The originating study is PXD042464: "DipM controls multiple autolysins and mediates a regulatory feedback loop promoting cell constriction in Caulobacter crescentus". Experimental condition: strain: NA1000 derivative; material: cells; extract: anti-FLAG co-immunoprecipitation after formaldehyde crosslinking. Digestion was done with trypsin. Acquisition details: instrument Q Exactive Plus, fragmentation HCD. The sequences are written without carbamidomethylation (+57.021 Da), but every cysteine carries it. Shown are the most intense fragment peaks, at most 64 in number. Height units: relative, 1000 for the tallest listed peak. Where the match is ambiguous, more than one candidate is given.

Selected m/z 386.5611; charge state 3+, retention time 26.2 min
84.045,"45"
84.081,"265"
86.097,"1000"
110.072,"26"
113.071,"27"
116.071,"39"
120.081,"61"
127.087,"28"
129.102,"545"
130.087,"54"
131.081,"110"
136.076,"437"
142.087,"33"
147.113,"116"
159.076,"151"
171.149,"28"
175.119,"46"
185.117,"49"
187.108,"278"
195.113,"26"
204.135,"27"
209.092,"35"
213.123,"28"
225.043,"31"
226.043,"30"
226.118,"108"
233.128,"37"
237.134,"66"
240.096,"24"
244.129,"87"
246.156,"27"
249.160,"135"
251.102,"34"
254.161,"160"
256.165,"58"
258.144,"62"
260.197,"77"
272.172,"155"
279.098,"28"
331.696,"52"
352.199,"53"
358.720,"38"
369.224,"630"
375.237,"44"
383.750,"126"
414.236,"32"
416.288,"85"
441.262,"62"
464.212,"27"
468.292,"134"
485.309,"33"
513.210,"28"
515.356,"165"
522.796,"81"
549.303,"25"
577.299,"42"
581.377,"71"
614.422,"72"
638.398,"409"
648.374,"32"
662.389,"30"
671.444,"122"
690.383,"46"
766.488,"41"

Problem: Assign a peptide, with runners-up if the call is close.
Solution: LYDKGLVPRP - confident

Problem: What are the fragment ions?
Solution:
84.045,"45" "?"
84.081,"265" "imm. K-NH3"
86.097,"1000" "imm. L/I"
110.072,"26" "?"
113.071,"27" "?"
116.071,"39" "y1"
120.081,"61" "?"
127.087,"28" "?"
129.102,"545" "?"
130.087,"54" "?"
131.081,"110" "?"
136.076,"437" "imm. Y"
142.087,"33" "?"
147.113,"116" "?"
159.076,"151" "?"
171.149,"28" "?"
175.119,"46" "?"
185.117,"49" "y3(2+)"
187.108,"278" "?"
195.113,"26" "?"
204.135,"27" "?"
209.092,"35" "?"
213.123,"28" "?"
225.043,"31" "?"
226.043,"30" "?"
226.118,"108" "?"
233.128,"37" "?"
237.134,"66" "?"
240.096,"24" "?"
244.129,"87" "internal DK"
246.156,"27" "?"
249.160,"135" "a2"
251.102,"34" "internal YD-CO"
254.161,"160" "y2-H2O"
256.165,"58" "?"
258.144,"62" "?"
260.197,"77" "?"
272.172,"155" "y2"
279.098,"28" "internal YD"
331.696,"52" "?"
352.199,"53" "y3-NH3"
358.720,"38" "?"
369.224,"630" "y3"
375.237,"44" "y7-NH3(2+)"
383.750,"126" "y7(2+)"
414.236,"32" "internal DKGL"
416.288,"85" "?"
441.262,"62" "y8(2+)"
464.212,"27" "internal YDKG"
468.292,"134" "y4"
485.309,"33" "?"
513.210,"28" "?"
515.356,"165" "?"
522.796,"81" "y9(2+)"
549.303,"25" "a5"
577.299,"42" "b5"
581.377,"71" "y5"
614.422,"72" "?"
638.398,"409" "y6"
648.374,"32" "?"
662.389,"30" "a6"
671.444,"122" "?"
690.383,"46" "b6"
766.488,"41" "y7"